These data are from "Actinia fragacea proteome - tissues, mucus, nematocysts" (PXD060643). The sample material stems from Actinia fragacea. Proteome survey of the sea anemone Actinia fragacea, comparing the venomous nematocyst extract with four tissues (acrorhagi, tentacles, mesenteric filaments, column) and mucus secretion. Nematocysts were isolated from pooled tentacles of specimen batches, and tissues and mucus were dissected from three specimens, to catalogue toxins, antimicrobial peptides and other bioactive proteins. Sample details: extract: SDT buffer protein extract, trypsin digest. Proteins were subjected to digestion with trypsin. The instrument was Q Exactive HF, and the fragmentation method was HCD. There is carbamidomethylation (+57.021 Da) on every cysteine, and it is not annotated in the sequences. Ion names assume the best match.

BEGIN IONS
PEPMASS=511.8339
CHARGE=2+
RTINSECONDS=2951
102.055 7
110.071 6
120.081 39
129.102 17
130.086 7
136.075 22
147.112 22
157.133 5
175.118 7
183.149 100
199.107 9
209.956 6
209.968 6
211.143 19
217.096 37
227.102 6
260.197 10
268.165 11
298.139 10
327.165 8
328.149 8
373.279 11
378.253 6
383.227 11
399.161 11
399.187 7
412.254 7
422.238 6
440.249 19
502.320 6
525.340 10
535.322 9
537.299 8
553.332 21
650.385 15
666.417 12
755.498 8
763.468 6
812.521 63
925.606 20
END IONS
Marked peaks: a2 183.149 | y8 812.521 | y1 147.112 | y9 925.606 | b2 211.143 | y1-H2O 129.102 | b7 650.385 | int(PTAI) 383.227 | b3 268.165 | y3 373.279 | y2 260.197 | int(PT) 199.107 | b6 537.299 | y7 755.498 | int(GPTA) 327.165 | y1-NH3 130.086 | y7^2+ 378.253 | b8 763.468
Leading candidate: PLGPTAIILK
Confidence: firm, 99%
Molecular formula: C49H87N11O12 | Share of listed intensity explained: 57% | Bonds covered: 7 of 9 | Order not shown by the fragments: P4-A6